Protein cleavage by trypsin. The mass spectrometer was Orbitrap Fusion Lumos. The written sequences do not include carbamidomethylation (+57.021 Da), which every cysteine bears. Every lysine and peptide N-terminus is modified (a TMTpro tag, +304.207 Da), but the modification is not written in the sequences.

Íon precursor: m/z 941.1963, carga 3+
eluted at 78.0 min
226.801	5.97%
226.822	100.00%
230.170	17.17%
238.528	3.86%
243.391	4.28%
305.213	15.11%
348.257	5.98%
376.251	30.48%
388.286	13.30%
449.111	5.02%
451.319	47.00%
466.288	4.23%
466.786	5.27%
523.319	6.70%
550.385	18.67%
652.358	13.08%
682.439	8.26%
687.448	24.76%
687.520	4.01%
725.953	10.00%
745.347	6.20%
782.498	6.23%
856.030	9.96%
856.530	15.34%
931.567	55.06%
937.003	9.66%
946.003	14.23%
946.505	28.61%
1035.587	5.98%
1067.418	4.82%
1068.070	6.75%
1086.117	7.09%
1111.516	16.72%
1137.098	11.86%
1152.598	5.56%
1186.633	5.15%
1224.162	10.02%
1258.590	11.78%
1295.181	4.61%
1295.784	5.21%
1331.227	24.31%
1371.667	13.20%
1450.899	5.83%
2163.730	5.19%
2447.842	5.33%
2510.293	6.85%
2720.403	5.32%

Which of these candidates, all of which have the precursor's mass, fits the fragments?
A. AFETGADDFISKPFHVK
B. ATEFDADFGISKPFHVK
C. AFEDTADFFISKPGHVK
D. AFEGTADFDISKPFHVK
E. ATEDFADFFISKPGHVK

The answer is AFETGADDFISKPFHVK, option A.

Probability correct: 0.99
Explained peaks: 451.319 y1 | 550.385 y2 | 687.448 y3 | 931.567 y5 | 466.288 y5++ | 682.439 y6++ | 1450.899 y7 | 725.953 y7++ | 782.498 y8++ | 856.030 y9++ | 376.251 b1 | 523.319 b2 | 652.358 b3 | 1111.516 b8 | 1258.590 b9 | 1371.667 b10 | 946.003 b12++ | 1068.070 b14++ | 937.003 b12-H2O++ | 348.257 a1 | 305.213 tag ion | 856.530 y9++ M+1 | 946.505 b12++ M+1